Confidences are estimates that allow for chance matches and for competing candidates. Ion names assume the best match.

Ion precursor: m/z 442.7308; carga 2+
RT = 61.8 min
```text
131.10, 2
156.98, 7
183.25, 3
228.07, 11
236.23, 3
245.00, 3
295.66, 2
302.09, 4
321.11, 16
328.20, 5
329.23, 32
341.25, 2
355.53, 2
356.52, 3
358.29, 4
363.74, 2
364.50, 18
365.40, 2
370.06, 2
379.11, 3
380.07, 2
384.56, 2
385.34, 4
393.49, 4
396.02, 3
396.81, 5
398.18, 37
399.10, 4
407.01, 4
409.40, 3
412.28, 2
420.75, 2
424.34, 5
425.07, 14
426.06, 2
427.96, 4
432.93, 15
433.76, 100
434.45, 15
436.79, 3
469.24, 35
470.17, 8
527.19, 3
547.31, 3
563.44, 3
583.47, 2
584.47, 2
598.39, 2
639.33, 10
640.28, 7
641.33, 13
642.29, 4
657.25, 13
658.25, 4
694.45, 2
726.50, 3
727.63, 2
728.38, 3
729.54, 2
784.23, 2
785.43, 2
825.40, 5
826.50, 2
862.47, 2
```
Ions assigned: 657.25 [y7], 329.23 [y7^2], 728.38 [y8], 364.50 [y8^2], 785.43 [y9], 228.07 [b3], 341.25 [b4], 398.18 [b5], 639.33 [b8], 527.19 [y6-17], 433.76 [parent-18^2], 434.45 [parent-17^2], 399.10 [b5 M+1], 658.25 [y7 M+1]
ID: VGAP[Oxidation]GP[Oxidation]AGAR
How sure: 0.65
Next best: nothing close

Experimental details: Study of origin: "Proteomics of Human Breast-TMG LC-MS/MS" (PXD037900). The study characterises the proteome of decellularized normal human breast tissue extracellular matrix and the tissue matrix gel hydrogel derived from it, to check that the hydrogel preserves native matrix proteins, especially collagens. Breast tissue from two mastectomy patients was decellularized, freeze-dried and analysed by LC-MS/MS. These runs cover the decellularized matrix samples. Conditions of this sample: organism: Homo sapiens; material: decellularized breast tissue extracellular matrix; method: nanoLC-MS/MS, LTQ-Orbitrap Elite. The peptides come from proteins digested with trypsin. MS2 fragmentation method: CID. Fragment m/z values are accurate only to about 0.5.